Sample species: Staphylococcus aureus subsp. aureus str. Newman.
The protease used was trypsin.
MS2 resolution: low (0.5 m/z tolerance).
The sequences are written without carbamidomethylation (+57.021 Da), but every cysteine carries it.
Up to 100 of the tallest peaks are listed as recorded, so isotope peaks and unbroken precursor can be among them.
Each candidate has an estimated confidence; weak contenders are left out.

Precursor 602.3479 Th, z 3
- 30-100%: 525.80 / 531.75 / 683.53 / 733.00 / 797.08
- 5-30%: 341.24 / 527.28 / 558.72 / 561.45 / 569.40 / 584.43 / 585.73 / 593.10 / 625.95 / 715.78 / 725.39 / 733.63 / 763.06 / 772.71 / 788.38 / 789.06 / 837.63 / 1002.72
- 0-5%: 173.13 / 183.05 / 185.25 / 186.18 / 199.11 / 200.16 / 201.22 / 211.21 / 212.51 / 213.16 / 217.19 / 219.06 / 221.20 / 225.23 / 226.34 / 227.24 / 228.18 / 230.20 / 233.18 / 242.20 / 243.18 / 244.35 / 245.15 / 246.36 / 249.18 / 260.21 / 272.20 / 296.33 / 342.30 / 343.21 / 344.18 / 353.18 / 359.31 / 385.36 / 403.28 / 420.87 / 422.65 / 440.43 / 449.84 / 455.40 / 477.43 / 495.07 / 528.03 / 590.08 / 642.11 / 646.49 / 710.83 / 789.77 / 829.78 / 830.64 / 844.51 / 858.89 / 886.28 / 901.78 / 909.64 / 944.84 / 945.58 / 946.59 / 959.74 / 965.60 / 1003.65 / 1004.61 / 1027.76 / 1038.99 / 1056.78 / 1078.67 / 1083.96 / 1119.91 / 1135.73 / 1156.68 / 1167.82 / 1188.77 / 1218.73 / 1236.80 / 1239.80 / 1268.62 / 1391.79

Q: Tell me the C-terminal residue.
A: Arginine (R)

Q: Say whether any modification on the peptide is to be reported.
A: No, there is none to report.

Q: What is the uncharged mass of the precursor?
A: It is 1804.022 Da, since (m/z − 1.00728) × 3 gives that value.

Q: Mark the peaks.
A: y3 +PLR (385.36), y8(2+) (477.43), y12(2+) (683.53), y13(2+) +V (733.00), y14(2+) +Q (797.08), y14(3+) (531.75), y15(3+) +I (569.40), b2 +VI (213.16), b3 +Q (341.24), b4 +V (440.43), b13(2+) (710.83), y14-H2O(3+) (525.80), a2 (185.25), a5 (527.28), y10(2+) or b10(2+) (561.45), b11(2+) or y11(2+) (625.95), y14-H2O(2+) or y14-NH3(2+) (788.38)

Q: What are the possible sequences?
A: VIQVDEPALREGLPLR (0.99)